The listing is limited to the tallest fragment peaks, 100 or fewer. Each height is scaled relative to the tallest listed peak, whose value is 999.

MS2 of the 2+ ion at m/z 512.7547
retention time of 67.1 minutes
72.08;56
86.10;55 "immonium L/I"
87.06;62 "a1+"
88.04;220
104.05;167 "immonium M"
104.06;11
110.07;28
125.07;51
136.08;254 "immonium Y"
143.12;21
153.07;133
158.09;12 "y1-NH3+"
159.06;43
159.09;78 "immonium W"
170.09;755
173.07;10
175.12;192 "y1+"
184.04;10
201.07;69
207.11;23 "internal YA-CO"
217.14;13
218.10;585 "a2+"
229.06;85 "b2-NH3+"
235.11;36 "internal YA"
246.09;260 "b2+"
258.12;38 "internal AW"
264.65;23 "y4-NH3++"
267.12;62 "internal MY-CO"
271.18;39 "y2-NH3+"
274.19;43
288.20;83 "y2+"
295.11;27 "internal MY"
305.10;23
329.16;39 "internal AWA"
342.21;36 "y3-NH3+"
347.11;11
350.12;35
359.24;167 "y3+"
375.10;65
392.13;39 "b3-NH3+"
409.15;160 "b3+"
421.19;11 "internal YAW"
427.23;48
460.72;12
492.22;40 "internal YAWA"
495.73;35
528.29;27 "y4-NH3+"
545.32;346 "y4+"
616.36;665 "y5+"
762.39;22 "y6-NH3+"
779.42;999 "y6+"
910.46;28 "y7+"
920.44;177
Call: NMYAWAIR (0.99)
Share of listed intensity explained: 71%
Bonds covered: 7 of 7
Precursor neutral mass: 1023.495 Da

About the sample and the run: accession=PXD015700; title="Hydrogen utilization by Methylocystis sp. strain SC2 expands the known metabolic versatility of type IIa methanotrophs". Organism: Methylocystis hydrogenophila. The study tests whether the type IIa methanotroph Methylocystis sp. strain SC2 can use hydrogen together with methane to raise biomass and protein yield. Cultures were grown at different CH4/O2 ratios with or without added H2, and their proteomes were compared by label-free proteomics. Conditions of this sample: strain: SC2; material: cells. The enzyme used for digestion was trypsin. Run on Q Exactive.